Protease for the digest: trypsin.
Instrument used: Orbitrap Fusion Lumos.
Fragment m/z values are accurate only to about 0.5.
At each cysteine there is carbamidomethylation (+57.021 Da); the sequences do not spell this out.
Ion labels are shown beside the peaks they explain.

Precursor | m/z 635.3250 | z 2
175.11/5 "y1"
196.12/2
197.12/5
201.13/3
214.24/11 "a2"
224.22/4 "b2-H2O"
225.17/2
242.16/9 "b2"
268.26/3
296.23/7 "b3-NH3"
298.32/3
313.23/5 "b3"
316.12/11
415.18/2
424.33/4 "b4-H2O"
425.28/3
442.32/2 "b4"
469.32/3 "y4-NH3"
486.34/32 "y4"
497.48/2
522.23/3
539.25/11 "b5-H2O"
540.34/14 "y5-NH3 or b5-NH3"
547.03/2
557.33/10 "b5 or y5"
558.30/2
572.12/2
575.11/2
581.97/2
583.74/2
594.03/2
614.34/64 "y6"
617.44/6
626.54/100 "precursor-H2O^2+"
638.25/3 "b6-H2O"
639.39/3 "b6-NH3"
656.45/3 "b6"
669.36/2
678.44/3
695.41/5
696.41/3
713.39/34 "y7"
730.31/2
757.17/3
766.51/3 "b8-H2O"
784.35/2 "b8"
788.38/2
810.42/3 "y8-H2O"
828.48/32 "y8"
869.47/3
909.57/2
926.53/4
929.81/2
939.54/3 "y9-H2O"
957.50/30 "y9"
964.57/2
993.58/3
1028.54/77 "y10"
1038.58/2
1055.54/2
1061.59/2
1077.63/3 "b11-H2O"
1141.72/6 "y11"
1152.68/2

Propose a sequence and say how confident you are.
QLAEDVGAPVDR, confident, 99%

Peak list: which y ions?
y1, y4, y6, y7, y8, y9, y10 and y11.